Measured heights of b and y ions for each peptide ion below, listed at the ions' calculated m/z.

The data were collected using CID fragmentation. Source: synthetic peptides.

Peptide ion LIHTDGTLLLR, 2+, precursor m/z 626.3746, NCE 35
BEGIN PEAKS
288.203 [2] y2;
364.234 [13] b3;
401.287 [2] y3;
465.282 [4] b4;
513.291 [100] y9²⁺;
514.371 [33] y4;
539.319 [1] b10²⁺;
569.833 [6] y10²⁺;
580.309 [8] b5;
615.419 [2] y5;
672.440 [12] y6;
738.378 [1] b7;
787.467 [16] y7;
851.462 [2] b8;
888.515 [36] y8;
964.546 [2] b9;
1025.574 [9] y9;
1077.630 [3] b10
END PEAKS

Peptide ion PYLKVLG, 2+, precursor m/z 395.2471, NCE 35
BEGIN PEAKS
189.123 [11] y2;
261.123 [35] b2;
288.192 [2] y3;
301.189 [1] b5²⁺;
357.731 [57] b6²⁺;
374.207 [11] b3;
416.287 [12] y4;
502.302 [8] b4;
529.371 [100] y5;
601.371 [10] b5;
692.434 [33] y6;
714.455 [3] b6
END PEAKS

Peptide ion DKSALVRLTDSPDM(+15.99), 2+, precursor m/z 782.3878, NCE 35
BEGIN PEAKS
244.129 [2] b2;
281.080 [4] y2;
331.161 [2] b3;
378.133 [37] y3;
402.198 [3] b4;
465.165 [36] y4;
492.795 [1] b9²⁺;
515.282 [6] b5;
550.309 [3] b10²⁺;
580.192 [5] y5;
593.825 [4] b11²⁺;
614.351 [13] b6;
617.311 [3] y11²⁺;
642.351 [7] b12²⁺;
660.827 [10] y12²⁺;
681.240 [9] y6;
699.865 [100] b13²⁺;
724.874 [38] y13²⁺;
770.452 [8] b7;
794.324 [4] y7;
883.536 [17] b8;
950.425 [27] y8;
984.584 [23] b9;
1049.493 [23] y9;
1099.611 [70] b10;
1162.577 [11] y10;
1186.643 [48] b11;
1233.614 [8] y11;
1320.646 [23] y12;
1398.722 [4] b13
END PEAKS

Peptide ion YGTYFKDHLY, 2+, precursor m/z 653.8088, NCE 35
BEGIN PEAKS
221.092 [3] b2;
295.165 [8] y2;
322.140 [8] b3;
432.224 [4] y3;
485.203 [2] b4;
493.243 [8] y7²⁺;
506.730 [31] b8²⁺;
543.766 [16] y8²⁺;
547.251 [5] y4;
563.272 [100] b9²⁺;
572.277 [33] y9²⁺;
632.271 [4] b5;
675.346 [11] y5;
760.366 [2] b6;
822.414 [25] y6;
875.393 [4] b7;
985.478 [14] y7;
1012.452 [30] b8;
1086.526 [4] y8;
1125.536 [2] b9;
1143.547 [2] y9
END PEAKS

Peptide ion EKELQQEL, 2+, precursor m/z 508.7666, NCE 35
BEGIN PEAKS
258.145 [7] b2;
261.145 [17] y2;
378.698 [9] b6²⁺;
387.187 [9] b3;
389.203 [52] y3;
443.219 [100] b7²⁺;
444.245 [22] y7²⁺;
500.271 [83] b4;
517.262 [13] y4;
628.330 [22] b5;
630.346 [7] y5;
756.389 [39] b6;
759.388 [24] y6;
885.431 [15] b7
END PEAKS

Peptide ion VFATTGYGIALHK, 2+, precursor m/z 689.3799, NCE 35
BEGIN PEAKS
247.144 [24] b2;
284.172 [13] y2;
318.181 [12] b3;
319.703 [2] y6²⁺;
397.256 [12] y3;
401.235 [7] y7²⁺;
419.229 [9] b4;
429.745 [3] y8²⁺;
468.293 [36] y4;
480.269 [9] y9²⁺;
520.277 [5] b5;
530.793 [24] y10²⁺;
566.311 [84] y11²⁺;
577.298 [5] b6;
581.377 [13] y5;
616.327 [4] b12²⁺;
638.398 [53] y6;
639.846 [47] y12²⁺;
740.361 [6] b7;
797.383 [3] b8;
801.462 [34] y7;
858.483 [100] y8;
910.467 [9] b9;
959.531 [70] y9;
981.504 [10] b10;
1060.579 [49] y10;
1094.588 [10] b11;
1131.616 [67] y11;
1231.647 [24] b12
END PEAKS

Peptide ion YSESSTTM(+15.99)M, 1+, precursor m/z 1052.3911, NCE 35
BEGIN PEAKS
297.094 [8] y2;
380.145 [9] b3;
398.141 [47] y3;
467.177 [8] b4;
499.189 [43] y4;
554.209 [6] b5;
586.221 [60] y5;
655.257 [25] b6;
673.253 [87] y6;
756.305 [53] b7;
802.296 [57] y7;
889.328 [26] y8;
903.340 [100] b8
END PEAKS

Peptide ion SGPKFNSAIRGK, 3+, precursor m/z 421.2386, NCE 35
BEGIN PEAKS
145.061 [9] b2;
204.134 [1] y2;
237.163 [6] y4²⁺;
272.682 [11] y5²⁺;
316.198 [22] y6²⁺;
359.680 [16] b7²⁺;
360.235 [20] y3;
370.208 [2] b4;
373.219 [64] y7²⁺;
395.198 [4] b8²⁺;
446.754 [9] y8²⁺;
473.319 [100] y4;
510.801 [8] y9²⁺;
517.277 [5] b5;
529.791 [8] b10²⁺;
544.357 [36] y5;
558.301 [12] b11²⁺;
559.327 [45] y10²⁺;
587.838 [11] y11²⁺;
631.320 [27] b6;
718.352 [21] b7;
789.389 [5] b8;
892.500 [1] y8
END PEAKS

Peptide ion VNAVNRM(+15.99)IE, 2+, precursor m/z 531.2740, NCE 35
BEGIN PEAKS
214.119 [10] b2;
261.145 [13] y2;
285.156 [18] b3;
327.688 [4] b6²⁺;
339.666 [7] y5²⁺;
384.224 [27] b4;
389.200 [1] y6²⁺;
401.205 [16] b7²⁺;
408.180 [16] y3;
424.718 [11] y7²⁺;
457.747 [100] b8²⁺;
481.740 [1] y8²⁺;
498.267 [5] b5;
564.281 [11] y4;
654.368 [7] b6;
678.324 [66] y5;
777.392 [35] y6;
801.404 [37] b7;
848.429 [24] y7;
914.488 [36] b8
END PEAKS

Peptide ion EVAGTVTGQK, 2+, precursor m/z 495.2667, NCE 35
BEGIN PEAKS
147.113 [5] y1;
229.118 [20] b2;
275.171 [3] y2;
300.155 [6] b3;
317.182 [2] y6²⁺;
332.193 [37] y3;
345.693 [13] y7²⁺;
357.177 [1] b4;
381.211 [100] y8²⁺;
430.745 [3] y9²⁺;
433.241 [85] y4;
458.225 [4] b5;
532.309 [97] y5;
557.293 [4] b6;
633.357 [33] y6;
658.341 [3] b7;
690.378 [76] y7;
761.415 [83] y8;
843.421 [3] b9
END PEAKS

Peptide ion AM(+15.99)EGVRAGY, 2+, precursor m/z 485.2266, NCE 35
BEGIN PEAKS
182.081 [19] y1;
219.080 [24] b2;
239.103 [6] y2;
283.158 [3] y5²⁺;
310.140 [8] y3;
311.669 [1] y6²⁺;
330.660 [3] b6²⁺;
348.122 [17] b3;
366.179 [2] b7²⁺;
376.190 [2] y7²⁺;
394.690 [19] b8²⁺;
405.144 [6] b4;
449.708 [25] y8²⁺;
466.241 [46] y4;
504.212 [10] b5;
565.309 [9] y5;
622.331 [39] y6;
660.313 [12] b6;
731.350 [9] b7;
751.373 [100] y7;
788.372 [14] b8
END PEAKS